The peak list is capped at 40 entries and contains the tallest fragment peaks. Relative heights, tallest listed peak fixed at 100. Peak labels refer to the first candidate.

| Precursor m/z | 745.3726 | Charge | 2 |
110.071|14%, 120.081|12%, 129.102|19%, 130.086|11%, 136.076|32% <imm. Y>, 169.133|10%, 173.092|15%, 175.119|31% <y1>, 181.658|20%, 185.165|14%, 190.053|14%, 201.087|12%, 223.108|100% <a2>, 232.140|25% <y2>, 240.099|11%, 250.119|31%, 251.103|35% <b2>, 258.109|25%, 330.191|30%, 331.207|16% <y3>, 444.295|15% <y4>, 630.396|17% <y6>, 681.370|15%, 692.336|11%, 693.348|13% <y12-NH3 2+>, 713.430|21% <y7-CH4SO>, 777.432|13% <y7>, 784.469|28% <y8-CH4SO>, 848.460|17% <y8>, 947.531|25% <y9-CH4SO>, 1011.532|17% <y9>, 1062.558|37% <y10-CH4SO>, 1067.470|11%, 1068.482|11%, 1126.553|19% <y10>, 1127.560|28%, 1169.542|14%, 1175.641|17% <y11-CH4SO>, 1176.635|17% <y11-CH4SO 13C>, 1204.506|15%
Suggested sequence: SYIDYAM(ox)SVIVGR, very strong
Mods: oxidation on M7 | Elemental formula: C66H104N16O21S | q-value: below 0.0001 | Protein match: DNA gyrase subunit A (gyrA, P9WG47) | Organism: Mycobacterium tuberculosis | Neutral mass: 1488.731 Da | Residues the ladder does not order: S1-Y2, S8-V9

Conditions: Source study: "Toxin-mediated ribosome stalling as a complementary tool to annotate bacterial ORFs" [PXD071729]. The biological material was derived from Mycobacterium tuberculosis H37Rv. Proteins were proteolysed with trypsin. Acquired on Orbitrap Eclipse.